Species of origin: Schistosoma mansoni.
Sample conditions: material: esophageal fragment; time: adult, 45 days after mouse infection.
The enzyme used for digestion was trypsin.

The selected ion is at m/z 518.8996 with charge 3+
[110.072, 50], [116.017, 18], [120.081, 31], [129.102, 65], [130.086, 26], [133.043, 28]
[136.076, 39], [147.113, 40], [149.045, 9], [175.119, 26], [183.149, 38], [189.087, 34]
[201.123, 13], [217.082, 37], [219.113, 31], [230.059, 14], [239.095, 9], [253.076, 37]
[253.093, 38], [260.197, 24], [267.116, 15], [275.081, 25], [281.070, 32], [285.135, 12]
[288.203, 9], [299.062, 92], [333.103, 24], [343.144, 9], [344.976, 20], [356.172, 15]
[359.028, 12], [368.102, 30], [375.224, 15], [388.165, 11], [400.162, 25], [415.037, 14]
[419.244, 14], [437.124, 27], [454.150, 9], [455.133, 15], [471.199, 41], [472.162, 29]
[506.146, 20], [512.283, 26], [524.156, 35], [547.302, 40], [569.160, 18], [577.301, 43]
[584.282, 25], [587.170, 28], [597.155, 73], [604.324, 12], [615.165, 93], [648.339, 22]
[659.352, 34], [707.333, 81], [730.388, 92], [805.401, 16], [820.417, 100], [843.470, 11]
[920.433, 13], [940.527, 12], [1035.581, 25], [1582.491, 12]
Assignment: C(pyrocam)HSSC(cam)PIAFHDLK (medium)
Observed mass: 1553.677 Da
Explained peaks:
110.072,Imm-H
116.017,a1
120.081,Imm-F
129.102,y1-H2O
130.086,y1-NH3
133.043,Imm-C(cam)
147.113,y1
253.076,a2
260.197,y2
281.070,b2
356.172,int(AFH)
368.102,b3
375.224,y3
400.162,int(FHD)
437.124,b4-H2O
455.133,b4
471.199,int(AFHD)
472.162,int(HSSC(cam))
512.283,y4
587.170,a5
597.155,b5-H2O
615.165,b5
659.352,y5
730.388,y6
843.470,y7
940.527,y8